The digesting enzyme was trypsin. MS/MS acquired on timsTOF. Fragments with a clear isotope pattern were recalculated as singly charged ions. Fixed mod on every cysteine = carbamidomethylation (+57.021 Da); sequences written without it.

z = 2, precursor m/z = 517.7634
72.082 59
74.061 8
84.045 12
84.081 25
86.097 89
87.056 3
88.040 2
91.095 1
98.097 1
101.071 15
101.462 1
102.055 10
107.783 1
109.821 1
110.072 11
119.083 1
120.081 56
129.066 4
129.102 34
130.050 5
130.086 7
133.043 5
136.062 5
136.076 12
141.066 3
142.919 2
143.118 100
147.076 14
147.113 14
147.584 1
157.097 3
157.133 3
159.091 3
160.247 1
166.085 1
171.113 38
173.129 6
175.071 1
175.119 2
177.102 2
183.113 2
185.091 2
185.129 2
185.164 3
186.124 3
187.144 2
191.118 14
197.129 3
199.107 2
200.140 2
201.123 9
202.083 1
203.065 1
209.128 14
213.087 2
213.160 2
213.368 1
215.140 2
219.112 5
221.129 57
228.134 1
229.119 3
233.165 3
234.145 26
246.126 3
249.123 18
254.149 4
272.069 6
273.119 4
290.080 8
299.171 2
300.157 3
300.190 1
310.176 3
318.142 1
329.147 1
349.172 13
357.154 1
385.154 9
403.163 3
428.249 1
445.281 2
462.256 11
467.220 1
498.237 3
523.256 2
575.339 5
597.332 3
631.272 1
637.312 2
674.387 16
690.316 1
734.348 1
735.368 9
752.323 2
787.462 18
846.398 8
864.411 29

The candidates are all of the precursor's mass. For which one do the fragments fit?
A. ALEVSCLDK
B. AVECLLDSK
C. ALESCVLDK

The answer is B. Totals of matched b and y ions: 2 for A, 9 for B and 2 for C.

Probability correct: 0.99
Annotation: y1 147.113, y2 234.145, y3 349.172, y4 462.256, y5 575.339, y6 735.368, y7 864.411, b2 171.113, b3 300.157, y1-H2O 129.102, y1-NH3 130.086, y7-H2O 846.398, a2 143.118, internal-DS-CO 175.071, internal-VE-CO 201.123, internal-DS 203.065, internal-VE 229.119, internal-EC-H2O 272.069, internal-EC 290.080, internal-ECL-H2O 385.154, internal-ECL 403.163, imm. V 72.082, imm. E-H2O 84.045, imm. K-NH3 84.081, imm. L/I 86.097, imm. D 88.040, imm. E 102.055, imm. C(cam) 133.043